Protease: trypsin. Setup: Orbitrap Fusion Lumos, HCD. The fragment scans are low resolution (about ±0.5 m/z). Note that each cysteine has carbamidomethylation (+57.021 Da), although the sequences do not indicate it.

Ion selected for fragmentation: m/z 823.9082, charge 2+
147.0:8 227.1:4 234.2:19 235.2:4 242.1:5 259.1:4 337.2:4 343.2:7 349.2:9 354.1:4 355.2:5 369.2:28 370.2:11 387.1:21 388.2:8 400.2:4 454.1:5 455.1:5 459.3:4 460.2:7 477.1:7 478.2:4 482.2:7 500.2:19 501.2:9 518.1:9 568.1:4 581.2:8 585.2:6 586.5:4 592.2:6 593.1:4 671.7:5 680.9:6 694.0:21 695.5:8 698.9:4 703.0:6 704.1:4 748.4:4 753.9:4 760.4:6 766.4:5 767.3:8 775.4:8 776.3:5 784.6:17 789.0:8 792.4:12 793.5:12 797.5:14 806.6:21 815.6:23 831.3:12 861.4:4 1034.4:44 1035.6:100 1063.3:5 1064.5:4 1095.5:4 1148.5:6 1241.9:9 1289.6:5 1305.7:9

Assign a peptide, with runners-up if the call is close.
* EEQLIPQDIPDGHR (very high)

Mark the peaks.
b2 at 259.1, y3 at 369.2, b3 at 387.1, b3 isotope at 388.2, b4-H2O at 482.2, b4 at 500.2, b4 isotope at 501.2, y9 2+ at 518.1, y5 at 581.2, y7-NH3 at 792.4, y9 at 1034.4

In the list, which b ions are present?
b2, b3 and b4.